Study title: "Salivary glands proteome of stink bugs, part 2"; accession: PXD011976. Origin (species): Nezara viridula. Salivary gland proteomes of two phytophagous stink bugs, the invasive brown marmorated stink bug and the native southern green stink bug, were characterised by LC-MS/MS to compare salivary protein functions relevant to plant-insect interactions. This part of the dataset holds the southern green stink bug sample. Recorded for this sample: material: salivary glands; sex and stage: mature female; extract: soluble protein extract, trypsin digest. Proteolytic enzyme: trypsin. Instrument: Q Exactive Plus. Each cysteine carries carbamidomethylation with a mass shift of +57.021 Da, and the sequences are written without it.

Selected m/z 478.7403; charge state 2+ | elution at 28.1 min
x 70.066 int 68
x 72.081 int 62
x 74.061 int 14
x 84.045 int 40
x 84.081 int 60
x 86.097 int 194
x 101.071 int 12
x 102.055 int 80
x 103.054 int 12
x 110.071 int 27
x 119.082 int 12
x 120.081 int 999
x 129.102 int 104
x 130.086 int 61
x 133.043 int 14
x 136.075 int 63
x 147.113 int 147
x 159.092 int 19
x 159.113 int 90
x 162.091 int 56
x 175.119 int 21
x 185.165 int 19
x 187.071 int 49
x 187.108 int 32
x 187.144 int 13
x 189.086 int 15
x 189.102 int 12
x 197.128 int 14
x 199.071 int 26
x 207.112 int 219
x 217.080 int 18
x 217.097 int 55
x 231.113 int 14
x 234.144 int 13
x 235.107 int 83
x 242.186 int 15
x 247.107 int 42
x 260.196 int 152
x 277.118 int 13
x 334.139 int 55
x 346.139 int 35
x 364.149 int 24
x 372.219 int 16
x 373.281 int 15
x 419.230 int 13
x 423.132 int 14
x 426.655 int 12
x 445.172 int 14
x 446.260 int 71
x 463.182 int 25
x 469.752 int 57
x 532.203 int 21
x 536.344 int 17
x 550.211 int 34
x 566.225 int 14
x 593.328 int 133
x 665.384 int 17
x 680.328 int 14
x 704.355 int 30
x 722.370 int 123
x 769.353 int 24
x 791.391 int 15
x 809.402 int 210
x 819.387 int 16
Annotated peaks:
147.113: y1 +K
260.196: y2 +I
446.260: y4 +GE
593.328: y5 +F
722.370: y6 +E
809.402: y7 +S
235.107: b2 +FS
364.149: b3 +E
129.102: y1-18
130.086: y1-17
242.186: y2-18
704.355: y6-18
791.391: y7-18
217.097: b2-18
346.139: b3-18
207.112: a2
187.071: int GE
189.086: int SE-28
199.071: int SE-18
217.080: int SE
277.118: int EF
334.139: int EFG
463.182: int EFGE
84.045: immonium E-18
84.081: immonium K-17
86.097: immonium L/I
102.055: immonium E
120.081: immonium F
What it could be:
* FSEFGEIK 0.99
Modifications: none | Formula: C45H65N9O14 | Backbone bonds with an ion: 6 of 7 | Protein: RNA-binding protein 8A (NEZAVI_LOCUS14934, A0A9P0MX99) | Position in protein: 93-100 | Neutral mass: 955.466 Da | Residues the ladder does not order: G5-E6